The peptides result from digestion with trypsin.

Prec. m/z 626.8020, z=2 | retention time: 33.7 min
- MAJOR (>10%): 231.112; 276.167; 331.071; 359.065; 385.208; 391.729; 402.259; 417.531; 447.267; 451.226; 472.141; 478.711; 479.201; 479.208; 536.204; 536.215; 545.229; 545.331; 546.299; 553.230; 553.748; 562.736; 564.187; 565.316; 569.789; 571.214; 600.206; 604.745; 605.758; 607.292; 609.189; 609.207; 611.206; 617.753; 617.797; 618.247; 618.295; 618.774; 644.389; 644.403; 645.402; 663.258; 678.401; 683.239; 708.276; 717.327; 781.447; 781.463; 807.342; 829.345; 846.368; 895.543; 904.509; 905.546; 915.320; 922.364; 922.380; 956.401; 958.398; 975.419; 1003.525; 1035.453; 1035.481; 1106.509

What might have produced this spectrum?
1. DY(ph)IHVVDLAK, probability 99%

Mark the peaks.
m/z 545.331: y5
m/z 644.403: y6
m/z 781.463: y7
m/z 359.065: b2
m/z 472.141: b3
m/z 609.207: b4
m/z 708.276: b5
m/z 807.342: b6
m/z 922.364: b7
m/z 1035.453: b8
m/z 1106.509: b9
m/z 553.748: b9++
m/z 331.071: a2
m/z 617.797: precursor-H2O++
m/z 618.295: precursor-NH3++
m/z 451.226: HVVD internal

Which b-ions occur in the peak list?
b2, b3, b4, b5, b6, b7, b8 and b9.